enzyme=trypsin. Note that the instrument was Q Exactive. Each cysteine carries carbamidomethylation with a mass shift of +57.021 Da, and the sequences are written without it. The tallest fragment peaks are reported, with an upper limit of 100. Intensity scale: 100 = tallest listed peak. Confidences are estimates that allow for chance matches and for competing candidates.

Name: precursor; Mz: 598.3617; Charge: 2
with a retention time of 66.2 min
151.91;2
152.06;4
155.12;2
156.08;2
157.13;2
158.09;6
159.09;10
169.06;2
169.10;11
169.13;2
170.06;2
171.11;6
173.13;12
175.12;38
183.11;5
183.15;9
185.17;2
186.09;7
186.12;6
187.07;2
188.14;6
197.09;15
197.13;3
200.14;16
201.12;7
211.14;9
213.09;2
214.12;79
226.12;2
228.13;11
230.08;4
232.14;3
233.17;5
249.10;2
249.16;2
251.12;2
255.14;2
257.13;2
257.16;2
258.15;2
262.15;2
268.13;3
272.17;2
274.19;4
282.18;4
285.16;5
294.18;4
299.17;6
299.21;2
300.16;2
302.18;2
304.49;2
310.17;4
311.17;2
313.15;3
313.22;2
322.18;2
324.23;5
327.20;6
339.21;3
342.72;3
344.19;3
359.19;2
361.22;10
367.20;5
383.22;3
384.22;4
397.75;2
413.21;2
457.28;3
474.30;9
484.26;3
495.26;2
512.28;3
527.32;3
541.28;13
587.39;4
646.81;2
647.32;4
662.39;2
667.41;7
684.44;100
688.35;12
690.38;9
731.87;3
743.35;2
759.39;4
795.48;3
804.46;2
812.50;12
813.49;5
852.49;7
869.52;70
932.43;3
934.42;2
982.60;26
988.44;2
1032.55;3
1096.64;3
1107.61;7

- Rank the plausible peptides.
  VNIGQPIISVR
Conf.: 0.99
Other contenders: none close

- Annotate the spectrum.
  158.09,y1-NH3+
171.11,IG internal
173.13,IS-CO internal
175.12,y1+
183.11,IS-H2O internal
183.15,PI-CO internal
186.09,GQ internal
186.12,a2+
197.09,b2-NH3+
200.14,NI-CO internal
201.12,IS internal
211.14,PI internal
214.12,b2+
226.12,QP internal
228.13,NI internal
257.16,y2-NH3+
274.19,y2+
285.16,NIG internal
299.17,IGQ internal
299.21,a3+
310.17,b3-NH3+
324.23,PII internal
327.20,b3+
339.21,QPI internal
342.72,y6++
344.19,y3-NH3+
361.22,y3+
367.20,b4-NH3+
384.22,b4+
397.75,y7-H2O++
413.21,NIGQ internal
457.28,y4-NH3+
474.30,y4+
495.26,b5-NH3+
587.39,y5+
667.41,y6-NH3+
684.44,y6+
795.48,y7-NH3+
812.50,y7+
852.49,y8-NH3+
869.52,y8+
982.60,y9+
1096.64,y10+

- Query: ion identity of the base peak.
  It is y6+ at m/z 684.44: the last 6 residues (PIISVR), charge 1+.

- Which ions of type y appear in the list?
  y1, y2, y3, y4, y5, y6, y7, y8, y9 and y10.